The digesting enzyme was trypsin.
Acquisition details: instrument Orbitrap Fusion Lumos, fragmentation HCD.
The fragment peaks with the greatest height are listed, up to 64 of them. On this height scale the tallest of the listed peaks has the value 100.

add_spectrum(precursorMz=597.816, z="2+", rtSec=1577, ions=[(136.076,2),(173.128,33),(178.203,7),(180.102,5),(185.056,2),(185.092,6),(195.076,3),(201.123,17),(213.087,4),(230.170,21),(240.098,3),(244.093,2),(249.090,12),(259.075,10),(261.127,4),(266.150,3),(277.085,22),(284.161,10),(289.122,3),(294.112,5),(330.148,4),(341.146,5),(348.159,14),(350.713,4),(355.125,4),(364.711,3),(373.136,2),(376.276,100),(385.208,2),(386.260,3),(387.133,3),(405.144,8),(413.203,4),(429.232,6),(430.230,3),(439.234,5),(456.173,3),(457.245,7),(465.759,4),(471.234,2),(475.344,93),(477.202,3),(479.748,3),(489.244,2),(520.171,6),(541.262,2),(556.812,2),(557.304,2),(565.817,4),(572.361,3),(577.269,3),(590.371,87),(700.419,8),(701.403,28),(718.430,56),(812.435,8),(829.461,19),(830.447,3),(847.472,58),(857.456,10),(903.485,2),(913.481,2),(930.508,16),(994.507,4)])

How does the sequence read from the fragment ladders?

The precursor has m/z 597.816 and charge 2+, which gives a neutral mass of 1193.617 Da.

y series | from C-terminus | start H2O + H+ (19.018):
y1 376.276: +357.258 = K(+229.16)
y2 475.344: +99.068 = V
y3 590.371: +115.027 = D
y4 718.430: +128.059 = Q
y5 847.472: +129.042 = E
y6 994.507: +147.035 = M(+15.99)
MH+ exceeds the last y ion by 200.12, corresponding to perhaps L/I + S, or T + V (order unknown)

Stepping through the b ions from the N-terminus, beginning from a proton (1.007):
b2 201.123: +200.116 = perhaps L/I + S, or T + V (order unknown)
b3 348.159: +147.036 = M(+15.99)
b4 477.202: +129.043 = E

Partial sequence: <gap 200.116>M[Oxidation]EQDVK[TMT6plex].

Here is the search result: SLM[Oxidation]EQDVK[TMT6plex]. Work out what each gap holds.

200.116 Da is SL, whose residues add up to 200.116.
Total: 1193.616 Da calculated, 1193.617 Da from the precursor.

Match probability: 0.99
Explained peaks:
| m/z | ion |
|---|---|
| 376.276 | y1+ |
| 475.344 | y2+ |
| 590.371 | y3+ |
| 718.430 | y4+ |
| 847.472 | y5+ |
| 994.507 | y6+ |
| 201.123 | b2+ |
| 348.159 | b3+ |
| 477.202 | b4+ |
| 572.361 | y3-H2O+ |
| 700.419 | y4-H2O+ |
| 701.403 | y4-NH3+ |
| 350.713 | y4-H2O++ |
| 829.461 | y5-H2O+ |
| 830.447 | y5-NH3+ |
| 930.508 | y6-CH4SO+ |
| 489.244 | y6-NH3++ |
| 284.161 | b3-CH4SO+ |
| 330.148 | b3-H2O+ |
| 413.203 | b4-CH4SO+ |
| 541.262 | b5-CH4SO+ |
| 173.128 | a2+ |
| 565.817 | prec-CH4SO++ |
| 244.093 | internal-QD |
| 249.090 | internal-M[Oxidation]E-CO |
| 259.075 | internal-M[Oxidation]E-H2O |
| 261.127 | internal-LM[Oxidation] |
| 277.085 | internal-M[Oxidation]E |
| 355.125 | internal-EQD-H2O |
| 373.136 | internal-EQD |
| 387.133 | internal-M[Oxidation]EQ-H2O |
| 405.144 | internal-M[Oxidation]EQ |
| 520.171 | internal-M[Oxidation]EQD |
| 230.170 | whole tag |